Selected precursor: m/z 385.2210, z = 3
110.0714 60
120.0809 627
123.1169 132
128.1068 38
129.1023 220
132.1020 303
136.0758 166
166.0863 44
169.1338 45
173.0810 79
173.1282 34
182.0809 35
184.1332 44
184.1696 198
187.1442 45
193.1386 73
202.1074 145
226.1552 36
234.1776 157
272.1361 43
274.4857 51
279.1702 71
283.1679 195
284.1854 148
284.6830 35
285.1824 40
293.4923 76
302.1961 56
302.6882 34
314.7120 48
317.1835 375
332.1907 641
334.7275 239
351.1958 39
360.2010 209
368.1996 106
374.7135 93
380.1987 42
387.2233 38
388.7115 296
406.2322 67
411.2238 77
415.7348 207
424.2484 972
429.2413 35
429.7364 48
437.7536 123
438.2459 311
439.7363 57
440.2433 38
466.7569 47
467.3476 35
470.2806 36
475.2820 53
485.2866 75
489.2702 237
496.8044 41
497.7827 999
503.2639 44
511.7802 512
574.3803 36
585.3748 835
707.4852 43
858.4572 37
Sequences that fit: {"YRRKDGVFL": "99%"}
Precursor mass error: +0.7 ppm
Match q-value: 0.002
Protein: Large ribosomal subunit protein uL14 (RPL23, P62829)
Residues: 88-96
Species: Homo sapiens
Order taken from the database: Y1-K4
Fragment assignments: 120.0809 = immonium F | 511.7802 = b8++ | 438.2459 = b7++ | 132.1020 = y1+ | 388.7115 = b6++ | 360.2010 = b5++ | 136.0758 = immonium Y | 279.1702 = y2+ | 429.7364 = b7-NH3++ | 503.2639 = b8-NH3++ | 380.1987 = b6-NH3++ | 351.1958 = b5-H2O++ | 858.4572 = b7-NH3+ | 429.2413 = b7-H2O++ | 302.6882 = b4++

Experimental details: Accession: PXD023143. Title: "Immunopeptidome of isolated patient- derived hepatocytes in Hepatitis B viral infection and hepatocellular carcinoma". Source species: Homo sapiens. Conditions of this sample: extract: HLA-I bound peptides (immunoprecipitation). Peptides analyzed as is, no protease digest. The instrument in this experiment was Orbitrap Fusion Lumos; ions were fragmented by HCD.